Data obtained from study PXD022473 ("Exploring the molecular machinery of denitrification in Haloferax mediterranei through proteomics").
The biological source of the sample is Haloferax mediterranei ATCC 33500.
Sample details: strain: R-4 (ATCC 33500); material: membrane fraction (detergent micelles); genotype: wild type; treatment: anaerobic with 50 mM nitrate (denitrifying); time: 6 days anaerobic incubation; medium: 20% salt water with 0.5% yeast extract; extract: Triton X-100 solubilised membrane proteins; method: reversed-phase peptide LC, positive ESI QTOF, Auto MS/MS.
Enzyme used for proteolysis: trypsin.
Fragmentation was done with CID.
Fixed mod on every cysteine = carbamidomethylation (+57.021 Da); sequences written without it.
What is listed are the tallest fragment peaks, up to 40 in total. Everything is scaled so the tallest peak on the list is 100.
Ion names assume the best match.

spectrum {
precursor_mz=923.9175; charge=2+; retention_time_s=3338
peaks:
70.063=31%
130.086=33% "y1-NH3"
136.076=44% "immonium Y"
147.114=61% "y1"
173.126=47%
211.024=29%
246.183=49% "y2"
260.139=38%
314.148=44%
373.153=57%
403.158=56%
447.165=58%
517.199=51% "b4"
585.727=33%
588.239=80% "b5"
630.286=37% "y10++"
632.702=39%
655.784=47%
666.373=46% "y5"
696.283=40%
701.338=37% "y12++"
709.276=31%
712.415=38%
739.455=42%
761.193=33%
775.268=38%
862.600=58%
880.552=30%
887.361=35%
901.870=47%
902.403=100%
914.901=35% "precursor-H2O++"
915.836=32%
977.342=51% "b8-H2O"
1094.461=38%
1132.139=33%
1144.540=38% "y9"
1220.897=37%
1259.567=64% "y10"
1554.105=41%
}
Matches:
* [Carbamyl]-TWDAADYEGEKEYVK | 80%
Measured neutral mass: 1845.820 Da